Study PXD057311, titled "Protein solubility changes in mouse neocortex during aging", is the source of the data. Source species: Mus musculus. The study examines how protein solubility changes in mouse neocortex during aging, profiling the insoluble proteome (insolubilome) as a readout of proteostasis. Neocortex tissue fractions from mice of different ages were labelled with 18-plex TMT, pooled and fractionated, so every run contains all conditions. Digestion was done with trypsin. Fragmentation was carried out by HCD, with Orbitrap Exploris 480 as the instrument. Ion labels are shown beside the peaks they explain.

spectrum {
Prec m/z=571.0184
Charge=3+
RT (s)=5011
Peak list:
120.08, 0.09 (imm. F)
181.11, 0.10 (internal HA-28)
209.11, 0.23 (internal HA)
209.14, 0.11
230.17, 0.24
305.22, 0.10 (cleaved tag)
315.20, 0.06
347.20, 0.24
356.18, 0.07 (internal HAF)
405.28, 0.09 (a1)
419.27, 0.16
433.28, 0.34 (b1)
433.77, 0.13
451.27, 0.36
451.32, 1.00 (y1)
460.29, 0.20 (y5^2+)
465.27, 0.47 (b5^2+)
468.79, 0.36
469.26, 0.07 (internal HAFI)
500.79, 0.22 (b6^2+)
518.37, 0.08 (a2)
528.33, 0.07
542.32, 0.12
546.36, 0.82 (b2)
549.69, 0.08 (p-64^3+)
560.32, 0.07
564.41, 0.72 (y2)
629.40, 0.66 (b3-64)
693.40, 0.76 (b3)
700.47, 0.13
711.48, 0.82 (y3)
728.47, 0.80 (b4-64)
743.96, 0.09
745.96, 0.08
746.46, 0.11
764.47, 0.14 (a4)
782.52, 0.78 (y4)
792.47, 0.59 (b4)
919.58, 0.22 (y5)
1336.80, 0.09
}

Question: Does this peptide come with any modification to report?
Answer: Yes, it has a TMTpro tag on the N-terminus, oxidation on M3 and a TMTpro tag on K9.

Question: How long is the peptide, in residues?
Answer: 9 residues in total.

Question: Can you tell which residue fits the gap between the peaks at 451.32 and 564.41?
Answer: Spacing 113.09 -> leucine or isoleucine (L/I), residue mass 113.08.

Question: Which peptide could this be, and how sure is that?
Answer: [+304.2071]-QLM[+15.9949]VHAFIK[+304.2071] - 0.99

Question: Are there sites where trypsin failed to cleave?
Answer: Missed cleavages: none.

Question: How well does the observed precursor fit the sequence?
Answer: Calc. m/z 571.0122, error +10.9 ppm.

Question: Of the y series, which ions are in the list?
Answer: y1, y2, y3, y4 and y5.